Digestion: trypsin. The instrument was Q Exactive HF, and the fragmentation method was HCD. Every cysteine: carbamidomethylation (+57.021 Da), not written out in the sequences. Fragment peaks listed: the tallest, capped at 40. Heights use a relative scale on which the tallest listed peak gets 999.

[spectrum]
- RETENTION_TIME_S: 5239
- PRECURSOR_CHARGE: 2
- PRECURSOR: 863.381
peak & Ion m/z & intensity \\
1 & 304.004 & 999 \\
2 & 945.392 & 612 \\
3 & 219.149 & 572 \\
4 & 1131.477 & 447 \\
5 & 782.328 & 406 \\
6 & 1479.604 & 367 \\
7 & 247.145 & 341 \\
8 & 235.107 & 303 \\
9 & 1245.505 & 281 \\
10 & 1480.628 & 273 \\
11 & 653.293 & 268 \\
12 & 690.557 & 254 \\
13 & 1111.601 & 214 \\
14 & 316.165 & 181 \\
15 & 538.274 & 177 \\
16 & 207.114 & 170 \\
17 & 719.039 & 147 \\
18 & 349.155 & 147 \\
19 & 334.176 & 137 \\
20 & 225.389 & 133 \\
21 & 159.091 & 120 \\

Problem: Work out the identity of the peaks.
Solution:
945.39 → y(7)
219.15 → a(2)
1131.48 → y(8)
782.33 → y(6)
1479.60 → y(11)
247.15 → b(2)
235.11 → internal FS
1245.51 → y(9)
653.29 → y(5)
316.17 → b(3)-18
207.11 → internal FS-28
334.18 → b(3)
159.09 → Imm-W

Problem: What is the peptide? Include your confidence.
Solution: VFSFNWYEDNNYK
P(correct): 99%
Alternative assignments: n/a

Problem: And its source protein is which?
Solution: P-type phospholipid transporter (abca4b, F1R045), residues 334 to 346.

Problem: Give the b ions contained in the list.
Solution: b2 and b3.

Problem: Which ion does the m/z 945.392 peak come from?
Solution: That peak, m/z 945.392, is y(7): the last 7 residues (YEDNNYK), charge 1+.